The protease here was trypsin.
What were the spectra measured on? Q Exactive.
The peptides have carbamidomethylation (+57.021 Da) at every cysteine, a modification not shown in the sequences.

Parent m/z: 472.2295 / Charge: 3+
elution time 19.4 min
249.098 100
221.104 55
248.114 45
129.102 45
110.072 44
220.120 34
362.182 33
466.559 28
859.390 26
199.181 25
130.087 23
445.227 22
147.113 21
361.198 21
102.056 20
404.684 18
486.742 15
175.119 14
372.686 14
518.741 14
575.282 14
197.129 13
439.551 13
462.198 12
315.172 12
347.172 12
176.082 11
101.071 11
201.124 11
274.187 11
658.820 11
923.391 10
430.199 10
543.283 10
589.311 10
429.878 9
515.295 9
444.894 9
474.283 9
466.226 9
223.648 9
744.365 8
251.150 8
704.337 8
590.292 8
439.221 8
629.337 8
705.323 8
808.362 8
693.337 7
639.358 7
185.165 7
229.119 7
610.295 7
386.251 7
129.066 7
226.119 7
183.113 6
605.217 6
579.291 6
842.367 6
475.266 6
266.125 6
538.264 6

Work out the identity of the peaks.
- y1, 147.11
- y4, 579.29
- y5, 693.34
- y5(2+), 347.17
- y6, 808.36
- y6(2+), 404.68
- y7, 923.39
- y7(2+), 462.20
- y8(2+), 518.74
- y9(2+), 575.28
- b2, 266.13
- y1-18, 129.10
- y1-17, 130.09
- y3-64, 386.25
- y4-64, 515.30
- y5-64, 629.34
- y5-64(2+), 315.17
- y6-64, 744.37
- y6-64(2+), 372.69
- y7-64, 859.39
- y7-64(2+), 430.20
- y8-64(2+), 486.74
- y9-64(2+), 543.28
- b2-18, 248.11
- b2-17, 249.10
- b3-18, 361.20
- b3-17, 362.18
- b4-18, 474.28
- b4-17, 475.27
- b5-18, 589.31
- b5-17, 590.29
- b6-18, 704.34
- b6-17, 705.32
- a1, 101.07
- precursor-18(3+), 466.23
- precursor-17(3+), 466.56
- internal-LD-28, 201.12
- internal-LD, 229.12
- internal-HL, 251.15
- immonium E, 102.06
- immonium H, 110.07

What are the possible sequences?
1. QHLLDDNERM[+15.9949]K, almost certain